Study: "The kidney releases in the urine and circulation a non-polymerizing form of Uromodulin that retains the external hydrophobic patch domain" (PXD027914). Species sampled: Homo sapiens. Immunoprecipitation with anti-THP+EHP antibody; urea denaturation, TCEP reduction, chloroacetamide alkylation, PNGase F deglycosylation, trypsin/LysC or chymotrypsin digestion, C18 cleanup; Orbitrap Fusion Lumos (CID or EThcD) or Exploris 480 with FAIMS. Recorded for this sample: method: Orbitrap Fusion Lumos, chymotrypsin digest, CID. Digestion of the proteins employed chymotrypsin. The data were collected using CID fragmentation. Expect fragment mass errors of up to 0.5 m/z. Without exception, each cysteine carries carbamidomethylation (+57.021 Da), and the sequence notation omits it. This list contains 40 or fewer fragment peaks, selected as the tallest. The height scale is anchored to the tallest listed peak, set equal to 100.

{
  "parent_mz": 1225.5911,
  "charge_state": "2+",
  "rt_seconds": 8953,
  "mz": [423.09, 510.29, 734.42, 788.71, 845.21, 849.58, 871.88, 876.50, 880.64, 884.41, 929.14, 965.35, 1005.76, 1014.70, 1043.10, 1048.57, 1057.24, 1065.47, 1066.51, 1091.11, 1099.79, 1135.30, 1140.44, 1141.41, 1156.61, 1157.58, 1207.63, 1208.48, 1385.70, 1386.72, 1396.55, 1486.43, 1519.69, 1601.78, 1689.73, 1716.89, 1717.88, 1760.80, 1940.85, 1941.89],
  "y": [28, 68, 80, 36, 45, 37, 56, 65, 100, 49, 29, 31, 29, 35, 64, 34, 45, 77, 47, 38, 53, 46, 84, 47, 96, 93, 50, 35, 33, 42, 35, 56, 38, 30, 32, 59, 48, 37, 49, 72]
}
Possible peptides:
* (pyro)-QLLGDPPPQQVTQTDDPDVGLAY | good, 90%
Calculated monoisotopic mass: 2449.1649 Da; Backbone bonds with an ion: 7 of 22; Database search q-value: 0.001; Source protein: Collagen alpha-1(XVIII) chain (COL18A1, P39060); Position in protein: 461-483; Organism: Homo sapiens; Residues whose order the peaks leave open: Q1-D5, P6-Q9, Q10-V11, T12-Q13, T14-D15, P17-V19, G20-Y23
Fragment ions: y4 = 423.09 | y7 +PDV = 734.42 | y8 +D = 849.58 | y10 +TD = 1065.47 | y18 = 1940.85 | b5 = 510.29 | b9 = 929.14 | b11 +QV = 1156.61 | b13 +TQ = 1385.70 | b15 +TD = 1601.78 | b16 +D = 1716.89 | y10 M+1 = 1066.51 | b16 M+1 = 1717.88 | y18 M+1 = 1941.89